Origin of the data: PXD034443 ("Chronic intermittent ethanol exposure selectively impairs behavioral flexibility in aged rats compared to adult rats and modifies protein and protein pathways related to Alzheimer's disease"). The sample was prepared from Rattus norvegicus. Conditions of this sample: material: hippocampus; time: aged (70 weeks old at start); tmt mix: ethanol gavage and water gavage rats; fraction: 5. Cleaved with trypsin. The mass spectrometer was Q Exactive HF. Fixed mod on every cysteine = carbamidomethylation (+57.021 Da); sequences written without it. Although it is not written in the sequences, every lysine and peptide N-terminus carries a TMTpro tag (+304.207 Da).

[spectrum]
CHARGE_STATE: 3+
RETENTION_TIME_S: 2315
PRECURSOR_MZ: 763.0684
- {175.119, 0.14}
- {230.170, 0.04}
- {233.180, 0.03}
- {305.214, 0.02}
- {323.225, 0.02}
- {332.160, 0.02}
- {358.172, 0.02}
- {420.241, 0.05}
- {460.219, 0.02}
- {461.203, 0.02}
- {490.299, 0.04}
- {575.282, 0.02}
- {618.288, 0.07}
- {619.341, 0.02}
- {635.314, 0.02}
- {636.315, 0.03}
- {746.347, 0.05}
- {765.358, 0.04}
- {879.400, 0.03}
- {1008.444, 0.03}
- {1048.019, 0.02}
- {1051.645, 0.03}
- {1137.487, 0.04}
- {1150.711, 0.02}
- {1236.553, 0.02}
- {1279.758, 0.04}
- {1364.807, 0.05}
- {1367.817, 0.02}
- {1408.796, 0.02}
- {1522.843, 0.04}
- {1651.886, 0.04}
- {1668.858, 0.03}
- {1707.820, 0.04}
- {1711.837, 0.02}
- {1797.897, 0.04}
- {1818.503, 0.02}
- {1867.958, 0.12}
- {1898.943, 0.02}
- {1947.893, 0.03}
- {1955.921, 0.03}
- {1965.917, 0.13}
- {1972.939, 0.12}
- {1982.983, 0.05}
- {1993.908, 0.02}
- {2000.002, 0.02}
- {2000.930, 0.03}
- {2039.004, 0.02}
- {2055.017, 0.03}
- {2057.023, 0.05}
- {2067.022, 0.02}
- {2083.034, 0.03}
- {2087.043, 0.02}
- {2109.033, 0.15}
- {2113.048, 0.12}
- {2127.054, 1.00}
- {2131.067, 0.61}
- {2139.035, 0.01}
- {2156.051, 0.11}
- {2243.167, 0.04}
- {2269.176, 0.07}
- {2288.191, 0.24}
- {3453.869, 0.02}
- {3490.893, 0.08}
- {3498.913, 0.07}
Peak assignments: y(1) = 175.119, y(4) = 490.299, y(5) = 619.341, y(6) = 1051.645, y(7) = 1150.711, y(8) = 1279.758, y(9) = 1408.796, y(10) = 1522.843, y(11) = 1651.886, y(13) = 1867.958, b(1) = 420.241, b(3) = 636.315, b(4) = 765.358, b(5) = 879.400, b(6) = 1008.444, b(7) = 1137.487, b(8) = 1236.553, b(9) = 1668.858, b(10) = 1797.897, b(11) = 1898.943, b(12) = 2000.002, b(12)-NH3 = 1982.983, intact tag = 305.214
Suggested sequence: DSEENEEVKETTLR 99%
Chemical formula: C83[13C]14H161N21[15N]4O37 | Monoisotopic mass: 2286.1836 Da | Share of listed intensity explained: 21% | Bonds covered: 12 of 13 | From protein: Cyclin-dependent kinase-like 5 (Cdkl5, A0ABK0LP10) | Taxon: Rattus norvegicus | Neutral mass: 2286.183 Da